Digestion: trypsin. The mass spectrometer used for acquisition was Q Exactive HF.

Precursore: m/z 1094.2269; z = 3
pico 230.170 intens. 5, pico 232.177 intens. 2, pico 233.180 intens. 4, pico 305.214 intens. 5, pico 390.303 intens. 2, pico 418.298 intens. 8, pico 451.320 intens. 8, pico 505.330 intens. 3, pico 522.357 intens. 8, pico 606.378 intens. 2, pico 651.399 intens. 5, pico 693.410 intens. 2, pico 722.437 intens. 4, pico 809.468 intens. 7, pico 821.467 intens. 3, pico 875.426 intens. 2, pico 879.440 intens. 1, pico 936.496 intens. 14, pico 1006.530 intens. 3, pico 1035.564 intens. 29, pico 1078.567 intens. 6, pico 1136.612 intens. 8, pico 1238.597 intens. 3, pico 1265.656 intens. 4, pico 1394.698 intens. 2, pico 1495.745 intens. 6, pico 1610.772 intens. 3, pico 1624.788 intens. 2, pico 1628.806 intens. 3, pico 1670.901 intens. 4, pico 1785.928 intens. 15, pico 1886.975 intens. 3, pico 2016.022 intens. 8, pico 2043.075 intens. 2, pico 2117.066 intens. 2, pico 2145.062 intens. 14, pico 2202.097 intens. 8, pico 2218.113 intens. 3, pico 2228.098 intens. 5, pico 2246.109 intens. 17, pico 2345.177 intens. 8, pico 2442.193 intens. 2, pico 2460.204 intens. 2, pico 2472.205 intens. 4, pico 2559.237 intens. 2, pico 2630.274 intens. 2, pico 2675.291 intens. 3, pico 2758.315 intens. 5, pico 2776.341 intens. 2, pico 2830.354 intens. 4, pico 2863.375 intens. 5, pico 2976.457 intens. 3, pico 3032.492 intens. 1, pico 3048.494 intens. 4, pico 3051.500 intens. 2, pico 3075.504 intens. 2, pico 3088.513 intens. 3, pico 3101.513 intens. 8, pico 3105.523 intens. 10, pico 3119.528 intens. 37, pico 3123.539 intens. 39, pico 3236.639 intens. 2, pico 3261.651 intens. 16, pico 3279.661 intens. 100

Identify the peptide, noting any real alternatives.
{"[+304.2071]-LSTSQDAAC[+57.0215]K[+304.2071]DTEETPESAEAK[+304.2071]": "99%"}

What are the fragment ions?
305.214 (intact tag) | 390.303 (a_1) | 418.298 (b_1) | 451.320 (y_1) | 505.330 (b_2) | 522.357 (y_2) | 606.378 (b_3) | 651.399 (y_3) | 693.410 (b_4) | 722.437 (y_4) | 809.468 (y_5) | 821.467 (b_5) | 936.496 (b_6) | 1035.564 (y_7) | 1078.567 (b_8) | 1136.612 (y_8) | 1238.597 (b_9) | 1265.656 (y_9) | 1394.698 (y_10) | 1495.745 (y_11) | 1610.772 (y_12) | 1670.901 (b_10) | 1785.928 (b_11) | 1886.975 (b_12) | 2016.022 (b_13) | 2043.075 (y_13) | 2117.066 (a_14) | 2145.062 (b_14) | 2218.113 (a_15) | 2228.098 (b_15-H2O) | 2246.109 (b_15) | 2345.177 (y_16) | 2442.193 (y_17-H2O) | 2460.204 (y_17) | 2472.205 (b_17) | 2559.237 (b_18) | 2630.274 (b_19) | 2675.291 (y_19) | 2758.315 (y_20-H2O) | 2776.341 (y_20) | 2830.354 (b_21) | 2863.375 (y_21)

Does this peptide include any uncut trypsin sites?
No cut occurred after K10, so the count is 1.

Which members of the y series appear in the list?
y1, y2, y3, y4, y5, y7, y8, y9, y10, y11, y12, y13, y16, y17, y19, y20 and y21.

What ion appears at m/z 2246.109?
m/z: 2246.109 | Ion: b_15 | Description: the first 15 residues (LSTSQDAACKDTEET), charge 1+